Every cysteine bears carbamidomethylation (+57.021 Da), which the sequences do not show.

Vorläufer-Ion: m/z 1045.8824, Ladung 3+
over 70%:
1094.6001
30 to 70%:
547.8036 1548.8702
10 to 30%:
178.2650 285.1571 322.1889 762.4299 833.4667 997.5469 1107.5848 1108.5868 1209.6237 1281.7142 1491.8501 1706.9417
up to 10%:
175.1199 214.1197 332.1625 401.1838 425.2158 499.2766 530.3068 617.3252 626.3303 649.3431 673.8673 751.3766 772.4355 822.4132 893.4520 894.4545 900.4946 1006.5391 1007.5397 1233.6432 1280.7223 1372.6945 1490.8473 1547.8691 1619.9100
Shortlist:
* GLGHNAVIAPYASLLASQYDPPGALENLQR - very likely
Precursor error: +3.3 ppm
Share of listed intensity explained: 62%
Protein match: Beta-1,2-glucan production associated transmembrane protein (ndvB, Q2K345)
Taxon: Rhizobium etli
Neutral mass: 3134.625 Da
Order not shown by the fragments: G1-V7, P10-S13, L14-A16, S17-Q18, G23-A24, L25-E26, N27-Q29
Fragment ions: 175.12 -> y1; 285.16 -> int NAV; 332.16 -> int APY; 499.28 -> y9^2; 530.31 -> y4; 547.80 -> y10^2; 617.33 -> b13-H2O^2; 626.33 -> b13^2; 649.34 -> b7; 673.87 -> b14-H2O^2; 762.43 -> b8; 772.44 -> y6; 833.47 -> b9; 900.49 -> y8; 997.55 -> y9; 1094.60 -> y10; 1209.62 -> y11; 1233.64 -> b13-H2O; 1372.69 -> y12; 1548.87 -> b16

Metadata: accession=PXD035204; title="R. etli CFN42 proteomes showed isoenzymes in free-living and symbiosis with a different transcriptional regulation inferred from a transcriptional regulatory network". Derived from Rhizobium etli CFN 42. Digestion was done with trypsin. Recorded with HCD fragmentation (instrument: LTQ).